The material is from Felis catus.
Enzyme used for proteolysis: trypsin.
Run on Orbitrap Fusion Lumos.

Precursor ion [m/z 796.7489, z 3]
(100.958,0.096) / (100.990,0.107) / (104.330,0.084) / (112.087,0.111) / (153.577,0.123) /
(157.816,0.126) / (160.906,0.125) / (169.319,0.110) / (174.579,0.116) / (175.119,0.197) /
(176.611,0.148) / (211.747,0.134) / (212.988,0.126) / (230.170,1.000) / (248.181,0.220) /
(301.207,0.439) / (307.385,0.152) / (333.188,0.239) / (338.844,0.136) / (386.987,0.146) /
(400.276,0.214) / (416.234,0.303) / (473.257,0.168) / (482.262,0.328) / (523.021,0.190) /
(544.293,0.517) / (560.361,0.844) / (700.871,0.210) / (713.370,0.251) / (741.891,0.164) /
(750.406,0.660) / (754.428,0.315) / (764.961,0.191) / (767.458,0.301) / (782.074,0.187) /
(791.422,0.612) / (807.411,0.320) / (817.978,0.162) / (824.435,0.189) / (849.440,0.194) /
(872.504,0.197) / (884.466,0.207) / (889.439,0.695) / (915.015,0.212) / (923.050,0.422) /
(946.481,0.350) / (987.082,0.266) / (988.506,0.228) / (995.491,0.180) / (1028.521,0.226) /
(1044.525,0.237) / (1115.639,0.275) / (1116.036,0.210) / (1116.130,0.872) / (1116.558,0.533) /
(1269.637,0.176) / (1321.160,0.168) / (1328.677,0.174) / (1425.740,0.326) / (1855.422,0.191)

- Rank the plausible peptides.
  (+229.16)-AVYEDRPPGSVVPTSAAEASR
Reliability: almost certain, 99%

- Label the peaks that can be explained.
  Imm-R-17 at 112.087; y1 at 175.119; tag ion at 230.170; b1 at 301.207; y3 at 333.188; b2 at 400.276; b6-18^2 at 473.257; b6^2 at 482.262; y11^2 at 544.293; b11^2 at 700.871; y15^2 at 713.370; b12-17^2 at 741.891; b12^2 at 750.406; y16^2 at 791.422; b5 at 807.411; b15-17^2 at 884.466; y9 at 889.439; b6-17 at 946.481; y10 at 988.506; b18^2 at 1028.521; y20^2 at 1044.525; y14 at 1328.677; y15 at 1425.740

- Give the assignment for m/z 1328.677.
  The peak at m/z 1328.677 is assigned to y14, which represents the last 14 residues (PGSVVPTSAAEASR), charge 1+.

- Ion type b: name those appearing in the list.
  b1, b2, b5, b6, b11, b12 and b18.

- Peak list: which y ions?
  y1, y3, y9, y10, y11, y14, y15, y16 and y20.